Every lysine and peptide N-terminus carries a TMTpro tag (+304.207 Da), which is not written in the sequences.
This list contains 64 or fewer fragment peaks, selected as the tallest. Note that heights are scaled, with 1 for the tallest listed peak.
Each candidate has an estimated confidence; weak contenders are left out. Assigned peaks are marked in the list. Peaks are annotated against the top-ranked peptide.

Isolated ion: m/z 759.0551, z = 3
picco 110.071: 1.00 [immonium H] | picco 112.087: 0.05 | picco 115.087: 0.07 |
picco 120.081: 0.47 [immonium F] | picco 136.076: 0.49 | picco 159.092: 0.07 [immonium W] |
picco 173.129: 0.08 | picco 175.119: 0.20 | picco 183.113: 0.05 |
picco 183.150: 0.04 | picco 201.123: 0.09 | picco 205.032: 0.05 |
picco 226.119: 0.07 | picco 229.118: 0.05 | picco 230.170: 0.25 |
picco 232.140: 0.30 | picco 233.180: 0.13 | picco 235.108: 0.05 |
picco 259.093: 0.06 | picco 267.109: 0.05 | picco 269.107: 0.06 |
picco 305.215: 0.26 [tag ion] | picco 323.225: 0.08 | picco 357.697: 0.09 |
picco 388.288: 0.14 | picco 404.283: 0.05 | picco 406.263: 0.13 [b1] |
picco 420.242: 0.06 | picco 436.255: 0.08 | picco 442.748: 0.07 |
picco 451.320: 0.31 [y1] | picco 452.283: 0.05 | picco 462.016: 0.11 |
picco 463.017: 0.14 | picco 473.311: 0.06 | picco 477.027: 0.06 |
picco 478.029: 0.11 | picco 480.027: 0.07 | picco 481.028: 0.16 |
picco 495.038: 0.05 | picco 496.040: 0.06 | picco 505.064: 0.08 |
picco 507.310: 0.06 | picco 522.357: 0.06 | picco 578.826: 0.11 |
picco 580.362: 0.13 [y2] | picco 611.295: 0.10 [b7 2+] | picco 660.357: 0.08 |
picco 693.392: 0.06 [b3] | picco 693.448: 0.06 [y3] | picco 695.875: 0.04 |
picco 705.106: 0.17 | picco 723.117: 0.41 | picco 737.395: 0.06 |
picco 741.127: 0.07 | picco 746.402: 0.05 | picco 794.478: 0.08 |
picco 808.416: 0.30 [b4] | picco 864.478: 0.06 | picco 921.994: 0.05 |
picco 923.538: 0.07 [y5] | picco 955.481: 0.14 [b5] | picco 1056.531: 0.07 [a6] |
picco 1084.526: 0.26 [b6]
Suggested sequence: TWTDFEHMETIEK
Confidence: 0.99
Not ruled out: none in contention
Modifications: only the fixed ones
Mass error: -2.3 ppm
Share of listed intensity explained: 41%
Backbone bonds with an ion: 10 of 12
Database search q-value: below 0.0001
Source protein: Zinc finger CCCH-type antiviral protein 1 (ZC3HAV1, Q7Z2W4)
Location: 545-557
Taxon: Homo sapiens
Measured neutral mass: 2274.143 Da
Residues whose order the peaks leave open: W2-T3, E9-T10

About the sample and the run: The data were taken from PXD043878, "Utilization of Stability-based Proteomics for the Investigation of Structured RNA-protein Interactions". Species sampled: Homo sapiens. Recorded for this sample: strain: LNCaP; material: nuclear lysate. Peptides were produced with trypsin as the protease. For these measurements the instrument was Orbitrap Exploris 480 and fragmentation was done by HCD.